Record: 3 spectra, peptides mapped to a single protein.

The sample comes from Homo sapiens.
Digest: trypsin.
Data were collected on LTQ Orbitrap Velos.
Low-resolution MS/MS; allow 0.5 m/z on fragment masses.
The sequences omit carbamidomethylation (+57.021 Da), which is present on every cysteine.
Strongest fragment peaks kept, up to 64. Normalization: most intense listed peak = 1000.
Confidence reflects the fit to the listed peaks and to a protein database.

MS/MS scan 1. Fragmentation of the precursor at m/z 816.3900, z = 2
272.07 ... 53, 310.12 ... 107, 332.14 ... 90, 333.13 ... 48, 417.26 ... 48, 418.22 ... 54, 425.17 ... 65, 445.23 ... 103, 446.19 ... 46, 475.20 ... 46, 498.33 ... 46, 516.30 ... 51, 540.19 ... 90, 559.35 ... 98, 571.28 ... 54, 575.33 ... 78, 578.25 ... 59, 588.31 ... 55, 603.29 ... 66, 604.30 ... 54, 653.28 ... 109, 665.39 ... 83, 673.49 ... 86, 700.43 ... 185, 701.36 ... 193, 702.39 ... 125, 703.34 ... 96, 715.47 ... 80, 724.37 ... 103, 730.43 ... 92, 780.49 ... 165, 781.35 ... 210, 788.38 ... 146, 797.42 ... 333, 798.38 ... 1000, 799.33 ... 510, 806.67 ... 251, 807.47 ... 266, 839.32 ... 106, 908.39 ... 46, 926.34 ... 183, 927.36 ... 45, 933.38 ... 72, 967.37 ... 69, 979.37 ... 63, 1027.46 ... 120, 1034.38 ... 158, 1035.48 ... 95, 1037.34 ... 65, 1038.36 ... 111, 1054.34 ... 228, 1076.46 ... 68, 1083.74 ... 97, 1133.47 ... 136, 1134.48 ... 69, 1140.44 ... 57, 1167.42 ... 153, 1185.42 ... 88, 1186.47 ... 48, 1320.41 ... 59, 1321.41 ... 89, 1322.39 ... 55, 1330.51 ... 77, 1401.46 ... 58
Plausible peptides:
* MVAYLQDSALDDER(+6.02), probability 99%
Fragment assignments:
272.07 ... 53 unassigned, 310.12 ... 107 y2, 332.14 ... 90 unassigned, 333.13 ... 48 unassigned, 417.26 ... 48 unassigned, 418.22 ... 54 unassigned, 425.17 ... 65 y3, 445.23 ... 103 unassigned, 446.19 ... 46 unassigned, 475.20 ... 46 unassigned, 498.33 ... 46 unassigned, 516.30 ... 51 unassigned, 540.19 ... 90 y4, 559.35 ... 98 unassigned, 571.28 ... 54 unassigned, 575.33 ... 78 y10-H2O++, 578.25 ... 59 b5, 588.31 ... 55 unassigned, 603.29 ... 66 unassigned, 604.30 ... 54 unassigned, 653.28 ... 109 y5, 665.39 ... 83 unassigned, 673.49 ... 86 unassigned, 700.43 ... 185 unassigned, 701.36 ... 193 y12++, 702.39 ... 125 unassigned, 703.34 ... 96 unassigned, 715.47 ... 80 unassigned, 724.37 ... 103 y6, 730.43 ... 92 unassigned, 780.49 ... 165 unassigned, 781.35 ... 210 unassigned, 788.38 ... 146 unassigned, 797.42 ... 333 unassigned, 798.38 ... 1000 unassigned, 799.33 ... 510 unassigned, 806.67 ... 251 unassigned, 807.47 ... 266 p-H2O++, 839.32 ... 106 unassigned, 908.39 ... 46 unassigned, 926.34 ... 183 y8, 927.36 ... 45 y8 M+1, 933.38 ... 72 unassigned, 967.37 ... 69 unassigned, 979.37 ... 63 b9, 1027.46 ... 120 unassigned, 1034.38 ... 158 unassigned, 1035.48 ... 95 unassigned, 1037.34 ... 65 y9-NH3, 1038.36 ... 111 unassigned, 1054.34 ... 228 y9, 1076.46 ... 68 unassigned, 1083.74 ... 97 unassigned, 1133.47 ... 136 unassigned, 1134.48 ... 69 unassigned, 1140.44 ... 57 unassigned, 1167.42 ... 153 y10, 1185.42 ... 88 unassigned, 1186.47 ... 48 unassigned, 1320.41 ... 59 unassigned, 1321.41 ... 89 unassigned, 1322.39 ... 55 unassigned, 1330.51 ... 77 y11, 1401.46 ... 58 y12

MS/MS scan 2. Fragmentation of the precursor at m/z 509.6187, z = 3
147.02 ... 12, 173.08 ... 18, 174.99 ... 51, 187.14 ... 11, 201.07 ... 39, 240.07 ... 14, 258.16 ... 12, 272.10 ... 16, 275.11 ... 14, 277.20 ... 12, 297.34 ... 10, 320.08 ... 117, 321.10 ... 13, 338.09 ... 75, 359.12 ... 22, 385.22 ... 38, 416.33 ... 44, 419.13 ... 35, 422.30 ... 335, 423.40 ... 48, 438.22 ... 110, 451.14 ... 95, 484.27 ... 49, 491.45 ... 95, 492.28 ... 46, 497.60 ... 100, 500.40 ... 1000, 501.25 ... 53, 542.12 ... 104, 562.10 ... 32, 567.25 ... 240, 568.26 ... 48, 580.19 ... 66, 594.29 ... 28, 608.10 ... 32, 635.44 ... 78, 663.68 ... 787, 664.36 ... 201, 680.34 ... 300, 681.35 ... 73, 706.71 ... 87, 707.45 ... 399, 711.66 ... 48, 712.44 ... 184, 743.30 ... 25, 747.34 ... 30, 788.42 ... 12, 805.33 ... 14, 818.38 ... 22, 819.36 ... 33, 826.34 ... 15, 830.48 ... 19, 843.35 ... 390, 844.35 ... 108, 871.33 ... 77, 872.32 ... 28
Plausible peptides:
* LSGWGNVSK(+4.03)PSGTTK(+4.03), probability 98%
Fragment assignments:
147.02 ... 12 unassigned, 173.08 ... 18 unassigned, 174.99 ... 51 unassigned, 187.14 ... 11 unassigned, 201.07 ... 39 b2, 240.07 ... 14 unassigned, 258.16 ... 12 unassigned, 272.10 ... 16 unassigned, 275.11 ... 14 unassigned, 277.20 ... 12 unassigned, 297.34 ... 10 unassigned, 320.08 ... 117 unassigned, 321.10 ... 13 unassigned, 338.09 ... 75 unassigned, 359.12 ... 22 unassigned, 385.22 ... 38 unassigned, 416.33 ... 44 unassigned, 419.13 ... 35 unassigned, 422.30 ... 335 unassigned, 423.40 ... 48 unassigned, 438.22 ... 110 unassigned, 451.14 ... 95 unassigned, 484.27 ... 49 unassigned, 491.45 ... 95 unassigned, 492.28 ... 46 unassigned, 497.60 ... 100 unassigned, 500.40 ... 1000 unassigned, 501.25 ... 53 unassigned, 542.12 ... 104 y11++, 562.10 ... 32 unassigned, 567.25 ... 240 unassigned, 568.26 ... 48 unassigned, 580.19 ... 66 unassigned, 594.29 ... 28 y6, 608.10 ... 32 unassigned, 635.44 ... 78 y12++, 663.68 ... 787 y13++, 664.36 ... 201 unassigned, 680.34 ... 300 b14-H2O++ or b14-NH3++, 681.35 ... 73 unassigned, 706.71 ... 87 unassigned, 707.45 ... 399 y14++, 711.66 ... 48 unassigned, 712.44 ... 184 unassigned, 743.30 ... 25 unassigned, 747.34 ... 30 unassigned, 788.42 ... 12 unassigned, 805.33 ... 14 unassigned, 818.38 ... 22 unassigned, 819.36 ... 33 unassigned, 826.34 ... 15 unassigned, 830.48 ... 19 unassigned, 843.35 ... 390 unassigned, 844.35 ... 108 unassigned, 871.33 ... 77 unassigned, 872.32 ... 28 unassigned

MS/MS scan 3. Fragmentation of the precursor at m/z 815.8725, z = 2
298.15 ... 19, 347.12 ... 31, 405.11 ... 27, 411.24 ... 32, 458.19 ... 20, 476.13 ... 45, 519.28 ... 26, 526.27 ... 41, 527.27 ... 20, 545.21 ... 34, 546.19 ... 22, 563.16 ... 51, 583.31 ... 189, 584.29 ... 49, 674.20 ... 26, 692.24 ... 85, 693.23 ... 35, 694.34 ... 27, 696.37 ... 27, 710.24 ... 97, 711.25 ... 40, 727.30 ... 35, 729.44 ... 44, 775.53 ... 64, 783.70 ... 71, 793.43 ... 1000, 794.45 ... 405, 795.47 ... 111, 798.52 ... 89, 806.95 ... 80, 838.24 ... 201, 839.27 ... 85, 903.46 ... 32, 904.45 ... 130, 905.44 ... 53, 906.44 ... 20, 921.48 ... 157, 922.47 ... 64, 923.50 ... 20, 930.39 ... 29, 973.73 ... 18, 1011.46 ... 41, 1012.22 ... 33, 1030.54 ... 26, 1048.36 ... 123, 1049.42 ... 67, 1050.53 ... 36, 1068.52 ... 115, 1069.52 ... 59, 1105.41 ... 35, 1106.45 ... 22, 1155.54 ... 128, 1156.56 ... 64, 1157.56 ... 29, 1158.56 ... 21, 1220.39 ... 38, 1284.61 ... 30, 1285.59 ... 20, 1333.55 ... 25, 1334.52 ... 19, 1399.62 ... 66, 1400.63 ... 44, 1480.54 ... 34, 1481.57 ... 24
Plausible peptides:
* ACDESFQPLGDIM(+15.99)K(+4.03), probability 99%
Fragment assignments:
298.15 ... 19 y2, 347.12 ... 31 b3, 405.11 ... 27 unassigned, 411.24 ... 32 y3, 458.19 ... 20 b4-H2O, 476.13 ... 45 b4, 519.28 ... 26 unassigned, 526.27 ... 41 y4, 527.27 ... 20 unassigned, 545.21 ... 34 b5-H2O, 546.19 ... 22 unassigned, 563.16 ... 51 b5, 583.31 ... 189 y5, 584.29 ... 49 y5 M+1, 674.20 ... 26 unassigned, 692.24 ... 85 b6-H2O, 693.23 ... 35 unassigned, 694.34 ... 27 unassigned, 696.37 ... 27 y6, 710.24 ... 97 b6, 711.25 ... 40 b6 M+1, 727.30 ... 35 unassigned, 729.44 ... 44 unassigned, 775.53 ... 64 unassigned, 783.70 ... 71 unassigned, 793.43 ... 1000 y7, 794.45 ... 405 y7 M+1, 795.47 ... 111 unassigned, 798.52 ... 89 unassigned, 806.95 ... 80 p-H2O++, 838.24 ... 201 b7, 839.27 ... 85 b7 M+1, 903.46 ... 32 y8-H2O, 904.45 ... 130 y8-NH3, 905.44 ... 53 y8-NH3 M+1, 906.44 ... 20 unassigned, 921.48 ... 157 y8, 922.47 ... 64 y8 M+1, 923.50 ... 20 unassigned, 930.39 ... 29 unassigned, 973.73 ... 18 unassigned, 1011.46 ... 41 unassigned, 1012.22 ... 33 unassigned, 1030.54 ... 26 b9-H2O, 1048.36 ... 123 b9, 1049.42 ... 67 b9 M+1, 1050.53 ... 36 unassigned, 1068.52 ... 115 y9, 1069.52 ... 59 y9 M+1, 1105.41 ... 35 b10, 1106.45 ... 22 b10 M+1, 1155.54 ... 128 y10, 1156.56 ... 64 y10 M+1, 1157.56 ... 29 unassigned, 1158.56 ... 21 unassigned, 1220.39 ... 38 b11, 1284.61 ... 30 y11, 1285.59 ... 20 y11 M+1, 1333.55 ... 25 b12, 1334.52 ... 19 b12 M+1, 1399.62 ... 66 y12, 1400.63 ... 44 y12 M+1, 1480.54 ... 34 b13, 1481.57 ... 24 b13 M+1

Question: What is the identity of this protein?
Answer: GRB10-interacting GYF protein 2 (GIGYF2, Q6Y7W6).

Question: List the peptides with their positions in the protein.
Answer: MVAYLQDSALDDER (498-511), ACDESFQPLGDIMK (572-585), LSGWGNVSKPSGTTK (986-1000).

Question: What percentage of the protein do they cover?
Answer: Residue count: 43 covered of 1299 total (3%).